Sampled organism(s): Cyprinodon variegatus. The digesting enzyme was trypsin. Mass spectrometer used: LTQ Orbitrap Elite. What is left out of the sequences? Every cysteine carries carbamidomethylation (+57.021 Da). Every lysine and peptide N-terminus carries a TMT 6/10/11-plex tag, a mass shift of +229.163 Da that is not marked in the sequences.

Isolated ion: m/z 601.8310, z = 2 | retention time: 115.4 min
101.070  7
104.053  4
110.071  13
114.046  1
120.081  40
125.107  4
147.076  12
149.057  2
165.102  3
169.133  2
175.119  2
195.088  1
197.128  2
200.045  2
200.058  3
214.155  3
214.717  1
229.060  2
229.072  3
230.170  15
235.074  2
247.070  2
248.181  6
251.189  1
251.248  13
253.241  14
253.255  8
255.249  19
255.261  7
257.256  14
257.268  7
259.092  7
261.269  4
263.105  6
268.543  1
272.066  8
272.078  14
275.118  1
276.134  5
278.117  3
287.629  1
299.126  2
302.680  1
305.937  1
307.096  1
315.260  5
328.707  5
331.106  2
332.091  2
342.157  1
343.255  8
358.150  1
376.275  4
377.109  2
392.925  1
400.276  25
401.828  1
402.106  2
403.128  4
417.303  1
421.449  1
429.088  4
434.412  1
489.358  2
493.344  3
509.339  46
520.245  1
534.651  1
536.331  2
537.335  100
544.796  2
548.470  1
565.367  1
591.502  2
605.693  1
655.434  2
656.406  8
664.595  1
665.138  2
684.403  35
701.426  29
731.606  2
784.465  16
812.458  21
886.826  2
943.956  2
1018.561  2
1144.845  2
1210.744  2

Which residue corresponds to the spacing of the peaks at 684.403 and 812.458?
The spacing comes out at 128.055. That corresponds to glutamine (Q), residue mass 128.059.

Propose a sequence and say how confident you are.
IGHFQLMQ (very likely)

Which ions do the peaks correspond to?
ion	m/z
imm Q	101.070
imm M	104.053
imm H	110.071
imm F	120.081
y1+	147.076
GH internal	195.088
cleaved tag	230.170
FQ internal	276.134
y2+	278.117
a1+	315.260
GHF internal	342.157
b1+	343.255
b2+	400.276
a3+	509.339
b3+	537.335
a4+	656.406
b4+	684.403
a5+	784.465
b5+	812.458

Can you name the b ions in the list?
b1, b2, b3, b4 and b5.

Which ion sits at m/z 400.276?
m/z 400.276 is due to b2+, that is, the first 2 residues (IG), charge 1+.